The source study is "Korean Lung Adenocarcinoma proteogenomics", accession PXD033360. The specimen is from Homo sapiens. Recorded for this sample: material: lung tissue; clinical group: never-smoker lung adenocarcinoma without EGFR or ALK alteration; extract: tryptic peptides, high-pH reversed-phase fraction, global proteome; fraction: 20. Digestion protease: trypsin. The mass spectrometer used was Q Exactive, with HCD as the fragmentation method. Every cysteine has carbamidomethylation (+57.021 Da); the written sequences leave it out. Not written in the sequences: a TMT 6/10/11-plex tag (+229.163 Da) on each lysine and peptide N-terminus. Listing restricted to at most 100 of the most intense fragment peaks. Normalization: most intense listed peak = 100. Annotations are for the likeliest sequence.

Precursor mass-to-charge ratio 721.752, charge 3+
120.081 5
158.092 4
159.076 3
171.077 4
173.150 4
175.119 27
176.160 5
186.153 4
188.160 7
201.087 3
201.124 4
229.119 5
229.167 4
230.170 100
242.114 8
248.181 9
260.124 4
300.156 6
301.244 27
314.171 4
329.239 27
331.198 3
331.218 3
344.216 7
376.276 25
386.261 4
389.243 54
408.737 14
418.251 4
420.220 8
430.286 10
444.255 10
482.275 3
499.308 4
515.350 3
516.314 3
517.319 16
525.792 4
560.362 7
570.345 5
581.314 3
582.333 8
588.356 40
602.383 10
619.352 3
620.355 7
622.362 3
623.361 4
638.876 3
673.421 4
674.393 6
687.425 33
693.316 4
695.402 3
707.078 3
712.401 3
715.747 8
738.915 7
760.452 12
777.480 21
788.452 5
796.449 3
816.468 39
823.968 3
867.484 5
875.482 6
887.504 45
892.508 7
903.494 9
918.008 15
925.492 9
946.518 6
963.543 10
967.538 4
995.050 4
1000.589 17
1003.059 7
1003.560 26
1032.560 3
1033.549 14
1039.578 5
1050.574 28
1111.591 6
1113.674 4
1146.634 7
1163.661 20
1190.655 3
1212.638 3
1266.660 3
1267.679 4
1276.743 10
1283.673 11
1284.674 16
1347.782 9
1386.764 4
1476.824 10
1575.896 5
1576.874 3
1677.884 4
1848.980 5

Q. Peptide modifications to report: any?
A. No modifications to list.

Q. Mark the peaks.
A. y1 376.276, y5 777.480, y5^2+ 389.243, y6 892.508, y7 963.543, y7^2+ 482.275, y8 1050.574, y8^2+ 525.792, y9 1163.661, y9^2+ 582.333, y10 1276.743, y10^2+ 638.876, y11 1347.782, y11^2+ 674.393, y12 1476.824, y12^2+ 738.915, y13 1575.896, y13^2+ 788.452, y14^2+ 823.968, y15^2+ 867.484, y16^2+ 918.008, b1 329.239, b2 430.286, b3 517.319, b4 588.356, b5 687.425, b6 816.468, b7 887.504, b8 1000.589, b9 1113.674, b12 1386.764, y2-NH3 515.350, y3-NH3 602.383, y4-NH3 673.421, y5-NH3 760.452, y6-NH3 875.482, y7-NH3 946.518, y8-H2O 1032.560, y8-NH3 1033.549, y9-NH3 1146.634, b3-H2O 499.308, b4-H2O 570.345, a1 301.244, a4 560.362, precursor-H2O^3+ 715.747, SA internal 159.076, EA internal 201.087, LS internal 201.124, VE internal 229.119, TSA-H2O internal 242.114, TSA internal 260.124, AVE internal 300.156, EAL internal 314.171, cleaved tag 230.170

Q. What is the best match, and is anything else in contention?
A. VTSAVEALLSADSASRK
Reliability: confident, 99%

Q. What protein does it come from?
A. Ubiquitin carboxyl-terminal hydrolase 5 (USP5, P45974), residues 147 to 163.

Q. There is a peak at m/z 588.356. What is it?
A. For m/z 588.356, the assignment is b4: the first 4 residues (VTSA), charge 1+.